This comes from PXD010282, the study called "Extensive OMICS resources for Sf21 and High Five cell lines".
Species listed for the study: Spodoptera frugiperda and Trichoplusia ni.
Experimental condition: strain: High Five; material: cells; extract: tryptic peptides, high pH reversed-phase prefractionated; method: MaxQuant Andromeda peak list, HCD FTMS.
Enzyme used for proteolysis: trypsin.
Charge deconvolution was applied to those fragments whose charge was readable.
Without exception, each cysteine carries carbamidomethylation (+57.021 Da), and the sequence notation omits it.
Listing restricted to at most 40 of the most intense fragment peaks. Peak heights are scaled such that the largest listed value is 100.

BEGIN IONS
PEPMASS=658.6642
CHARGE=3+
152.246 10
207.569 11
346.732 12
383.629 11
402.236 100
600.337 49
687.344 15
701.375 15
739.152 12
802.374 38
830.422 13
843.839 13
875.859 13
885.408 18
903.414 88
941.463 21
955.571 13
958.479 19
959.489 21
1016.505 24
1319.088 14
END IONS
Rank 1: TDRGTGVDTIQETPTPGTK [0.90]
Precursor mass error: +0.3 ppm | Bond coverage: 8 of 18 | Neutral mass: 1972.971 Da | Order taken from the database: T1-V7, P14-T15, P16-K19
Labelled peaks:
m/z 402.236: y4+
m/z 903.414: b9+
m/z 600.337: y6+
m/z 802.374: b8+
m/z 1016.505: b10+
m/z 959.489: y9+ iso1
m/z 941.463: y9-NH3+
m/z 958.479: y9+
m/z 885.408: b9-H2O+
m/z 701.375: y7+
m/z 687.344: b7+
m/z 830.422: y8+